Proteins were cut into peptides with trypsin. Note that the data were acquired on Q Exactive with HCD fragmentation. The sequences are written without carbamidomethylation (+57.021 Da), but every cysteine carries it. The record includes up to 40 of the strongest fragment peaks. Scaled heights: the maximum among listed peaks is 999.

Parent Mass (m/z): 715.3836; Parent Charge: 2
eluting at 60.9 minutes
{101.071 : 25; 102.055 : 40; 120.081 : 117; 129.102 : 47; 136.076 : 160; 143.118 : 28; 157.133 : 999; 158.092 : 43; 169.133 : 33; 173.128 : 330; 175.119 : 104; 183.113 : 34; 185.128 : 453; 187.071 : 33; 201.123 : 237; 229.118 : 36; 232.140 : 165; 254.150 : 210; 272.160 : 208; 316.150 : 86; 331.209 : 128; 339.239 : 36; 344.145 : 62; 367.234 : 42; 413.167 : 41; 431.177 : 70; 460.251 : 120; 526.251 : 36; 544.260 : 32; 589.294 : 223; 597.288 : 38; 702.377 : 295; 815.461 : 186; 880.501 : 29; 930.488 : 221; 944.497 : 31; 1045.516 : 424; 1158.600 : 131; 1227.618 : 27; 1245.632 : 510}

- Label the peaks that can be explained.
  175.119 = y1 +R, 232.140 = y2 +G, 331.209 = y3 +V, 460.251 = y4 +E, 589.294 = y5 +E, 702.377 = y6 +L, 815.461 = y7 +L, 930.488 = y8 +D, 1045.516 = y9 +D, 1158.600 = y10 +L, 1245.632 = y11 +S, 185.128 = b2 +AI, 272.160 = b3 +S, 158.092 = y1-NH3, 1227.618 = y11-H2O, 254.150 = b3-H2O, 367.234 = b4-H2O, 597.288 = b6-H2O, 157.133 = a2, 173.128 = int IS-CO, 183.113 = int IS-H2O, 201.123 = int IS, 229.118 = int LD, 316.150 = int SLD, 344.145 = int LDD, 431.177 = int SLDD, 102.055 = imm(E)

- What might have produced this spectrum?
  AISLDDLLEEVGR
Match probability: 0.99

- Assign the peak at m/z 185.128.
  That's b2 at m/z 185.128, in other words the first 2 residues (AI), charge 1+.

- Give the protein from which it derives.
  Arginine--tRNA ligase (argS, A3DGS4, Acetivibrio thermocellus), residues 397 to 409.

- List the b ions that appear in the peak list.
  b2 and b3.